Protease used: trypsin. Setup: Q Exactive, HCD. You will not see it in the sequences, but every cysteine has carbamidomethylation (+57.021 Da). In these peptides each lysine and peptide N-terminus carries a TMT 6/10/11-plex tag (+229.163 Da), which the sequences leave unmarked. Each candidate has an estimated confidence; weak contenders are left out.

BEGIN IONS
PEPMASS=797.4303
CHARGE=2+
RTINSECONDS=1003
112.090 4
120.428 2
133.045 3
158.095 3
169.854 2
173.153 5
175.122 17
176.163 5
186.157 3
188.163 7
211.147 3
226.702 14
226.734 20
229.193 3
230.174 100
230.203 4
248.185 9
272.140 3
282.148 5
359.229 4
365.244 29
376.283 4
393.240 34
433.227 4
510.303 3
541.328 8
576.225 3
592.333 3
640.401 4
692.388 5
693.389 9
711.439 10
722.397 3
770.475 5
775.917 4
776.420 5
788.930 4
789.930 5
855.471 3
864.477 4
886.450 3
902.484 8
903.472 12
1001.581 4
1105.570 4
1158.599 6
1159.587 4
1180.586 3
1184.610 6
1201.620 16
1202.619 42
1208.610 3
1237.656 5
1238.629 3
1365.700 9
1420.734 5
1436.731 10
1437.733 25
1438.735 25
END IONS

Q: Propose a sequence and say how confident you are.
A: YPTTPIVCSGNR
Estimated confidence: 0.99
Lower-ranked matches: none close

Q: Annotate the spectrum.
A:
* 175.122 = y_1
* 433.227 = y_4
* 902.484 = y_8
* 1201.620 = y_11
* 393.240 = b_1
* 692.388 = b_4
* 1001.581 = b_7
* 158.095 = y_1-NH3
* 272.140 = y_2-NH3
* 576.225 = y_5-NH3
* 1184.610 = y_11-NH3
* 365.244 = a_1
* 788.930 = precursor-NH3^2+
* 510.303 = internal PTTPI
* 112.090 = Imm-R-NH3
* 133.045 = Imm-C(cam)
* 230.174 = intact tag

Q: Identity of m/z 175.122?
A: The m/z 175.122 peak is y_1, meaning the last residue (R), charge 1+.